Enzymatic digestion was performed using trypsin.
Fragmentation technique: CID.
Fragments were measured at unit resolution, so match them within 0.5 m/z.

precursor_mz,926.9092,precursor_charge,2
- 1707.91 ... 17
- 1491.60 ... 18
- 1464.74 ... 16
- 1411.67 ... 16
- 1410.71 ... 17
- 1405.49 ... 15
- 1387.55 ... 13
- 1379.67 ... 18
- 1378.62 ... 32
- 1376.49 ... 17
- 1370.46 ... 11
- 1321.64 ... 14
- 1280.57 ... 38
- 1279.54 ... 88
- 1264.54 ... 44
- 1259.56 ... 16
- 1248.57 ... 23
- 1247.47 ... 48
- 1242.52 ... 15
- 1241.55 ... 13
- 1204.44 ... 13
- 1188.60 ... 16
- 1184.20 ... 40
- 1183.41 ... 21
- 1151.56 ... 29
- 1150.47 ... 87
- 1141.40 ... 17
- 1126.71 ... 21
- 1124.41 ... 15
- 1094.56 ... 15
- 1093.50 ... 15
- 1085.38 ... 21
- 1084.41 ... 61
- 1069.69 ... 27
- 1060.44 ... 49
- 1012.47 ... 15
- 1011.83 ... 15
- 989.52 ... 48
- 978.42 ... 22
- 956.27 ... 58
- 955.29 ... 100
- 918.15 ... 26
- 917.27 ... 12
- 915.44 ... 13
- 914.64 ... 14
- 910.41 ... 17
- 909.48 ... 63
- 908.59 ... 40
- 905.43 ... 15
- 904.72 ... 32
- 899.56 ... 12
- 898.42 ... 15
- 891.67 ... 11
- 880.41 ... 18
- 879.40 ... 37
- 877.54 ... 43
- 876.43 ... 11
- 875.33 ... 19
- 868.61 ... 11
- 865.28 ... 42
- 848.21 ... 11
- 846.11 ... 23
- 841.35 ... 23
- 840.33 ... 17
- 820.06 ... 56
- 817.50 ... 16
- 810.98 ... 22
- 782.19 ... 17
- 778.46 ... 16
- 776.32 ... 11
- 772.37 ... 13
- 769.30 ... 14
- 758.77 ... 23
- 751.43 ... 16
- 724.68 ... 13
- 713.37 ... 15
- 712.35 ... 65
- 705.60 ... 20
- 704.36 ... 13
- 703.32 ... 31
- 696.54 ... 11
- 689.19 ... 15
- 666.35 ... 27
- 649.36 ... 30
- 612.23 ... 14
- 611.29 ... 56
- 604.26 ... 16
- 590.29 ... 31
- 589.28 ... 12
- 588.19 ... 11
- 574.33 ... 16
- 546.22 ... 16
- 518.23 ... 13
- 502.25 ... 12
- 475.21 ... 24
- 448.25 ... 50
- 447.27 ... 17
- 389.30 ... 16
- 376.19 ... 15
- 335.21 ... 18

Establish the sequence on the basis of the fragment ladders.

Neutral precursor mass: 1851.804 Da, from m/z 926.9092 at charge 2+.

y ladder as read from the C-terminus, with water plus a proton (19.018) as the base:
y2 335.21: +316.19 = a gap that may be C(+57.02) + R (this step gives no order)
y3 448.25: +113.04 = L/I
y4 611.29: +163.04 = Y
y5 712.35: +101.06 = T
y6 841.35: +129.00 = E
y7 955.29: +113.94 = N
y8 1084.41: +129.12 = E
y9 1247.47: +163.06 = Y
y10 1376.49: +129.02 = E
y11 1491.60: +115.11 = D
Going from the last y ion to the whole peptide (MH+): 361.21 = an open gap

The b series goes from the N-terminus, and its starting value is a proton (1.007):
b 769.30: +768.29 = an open gap
b 898.42: +129.12 = E
b 1012.47: +114.05 = N
b 1141.40: +128.93 = E
b 1242.52: +101.12 = T
b 1405.49: +162.97 = Y
MH+ minus water minus the last b ion: 429.31 = an open gap

Putting the steps together: <361.21>DEYENETYL<316.19>. This is not a full sequence. L stands for leucine or isoleucine, which have the same mass.

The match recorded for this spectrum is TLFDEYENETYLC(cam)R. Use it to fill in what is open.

TLF weighs 361.200, for the gap of 361.21.
C(cam)R weighs 316.132, for the gap of 316.19.
Its calculated mass is 1851.799 Da, and the precursor gives 1851.804.

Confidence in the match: 99%
Fragment ions: y2 (335.21), y3 (448.25), y4 (611.29), y5 (712.35), y6 (841.35), y7 (955.29), y8 (1084.41), y9 (1247.47), y10 (1376.49), y11 (1491.60), y12^2 (820.06), b6 (769.30), b7 (898.42), b8 (1012.47), b9 (1141.40), b10 (1242.52), b11 (1405.49), b5-18 (588.19), b9-17 (1124.41), b11-18 (1387.55), prec-18^2 (918.15), y4 13C (612.23), y5 13C (713.37), y7 13C (956.27), y8 13C (1085.38), y9 13C (1248.57)